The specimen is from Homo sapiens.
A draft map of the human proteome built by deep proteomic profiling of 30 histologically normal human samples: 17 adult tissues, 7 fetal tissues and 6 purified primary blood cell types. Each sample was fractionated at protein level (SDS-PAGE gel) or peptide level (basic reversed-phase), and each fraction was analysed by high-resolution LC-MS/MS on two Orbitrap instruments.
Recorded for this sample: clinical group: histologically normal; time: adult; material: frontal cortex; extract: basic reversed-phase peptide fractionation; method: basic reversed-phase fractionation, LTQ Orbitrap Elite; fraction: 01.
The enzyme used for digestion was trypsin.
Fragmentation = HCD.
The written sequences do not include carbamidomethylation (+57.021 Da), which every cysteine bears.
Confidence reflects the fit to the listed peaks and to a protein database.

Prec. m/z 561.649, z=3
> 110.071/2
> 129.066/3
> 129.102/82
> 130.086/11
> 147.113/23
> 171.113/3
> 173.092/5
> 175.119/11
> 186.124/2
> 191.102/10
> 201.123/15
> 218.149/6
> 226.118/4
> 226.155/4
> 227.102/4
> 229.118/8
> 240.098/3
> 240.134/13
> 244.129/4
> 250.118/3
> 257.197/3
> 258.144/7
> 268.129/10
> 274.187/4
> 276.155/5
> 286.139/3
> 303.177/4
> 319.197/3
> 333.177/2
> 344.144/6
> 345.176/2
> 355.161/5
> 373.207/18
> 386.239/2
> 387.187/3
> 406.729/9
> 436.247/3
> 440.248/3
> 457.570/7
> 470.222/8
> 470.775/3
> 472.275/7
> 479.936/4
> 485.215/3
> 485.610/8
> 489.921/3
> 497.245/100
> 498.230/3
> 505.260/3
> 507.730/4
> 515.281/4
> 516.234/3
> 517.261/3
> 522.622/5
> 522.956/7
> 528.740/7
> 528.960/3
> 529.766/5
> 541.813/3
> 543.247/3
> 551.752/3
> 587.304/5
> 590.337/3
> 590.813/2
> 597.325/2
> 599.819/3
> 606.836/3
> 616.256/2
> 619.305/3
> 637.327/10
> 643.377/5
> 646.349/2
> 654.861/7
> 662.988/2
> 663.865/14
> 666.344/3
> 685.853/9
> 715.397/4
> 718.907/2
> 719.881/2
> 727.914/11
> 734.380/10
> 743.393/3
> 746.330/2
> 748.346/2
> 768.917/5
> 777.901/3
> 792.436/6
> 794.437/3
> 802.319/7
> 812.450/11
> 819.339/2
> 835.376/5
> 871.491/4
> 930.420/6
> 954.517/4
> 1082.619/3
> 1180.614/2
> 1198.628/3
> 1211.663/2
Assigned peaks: 147.113 (y1 +K), 276.155 (y2 +E), 373.207 (y3 +P), 472.275 (y4 +V), 587.304 (y5 +D), 715.397 (y6 +K), 812.450 (y7 +P), 406.729 (y7 2+), 470.775 (y8 2+ +K), 1198.628 (y10 +EE), 599.819 (y10 2+), 663.865 (y11 2+ +K), 727.914 (y12 2+ +K), 485.610 (y12 3+), 792.436 (y13 2+ +E), 229.118 (b2 +VE), 743.393 (b6), 871.491 (b7 +K), 436.247 (b7 2+), 1211.663 (b10 +PKD), 768.917 (b13 2+ +VPE), 129.102 (y1-H2O), 130.086 (y1-NH3), 258.144 (y2-H2O), 794.437 (y7-H2O), 1180.614 (y10-H2O), 590.813 (y10-H2O 2+), 654.861 (y11-H2O 2+), 718.907 (y12-H2O 2+), 597.325 (b5-NH3), 201.123 (a2), 386.239 (EKK internal), 387.187 (KEE internal), 440.248 (PKDV internal), 515.281 (EKKE internal), 666.344 (PKDVPE internal)
Possible identities:
1. VEKKEEKPKDVPEK (prob. 99%)
PTMs: none
Chemical formula: C74H127N19O25
Theoretical neutral mass: 1681.9251 Da
Intensity explained: 44%
Bond coverage: 12 of 13
Species: Homo sapiens
Neutral mass: 1681.925 Da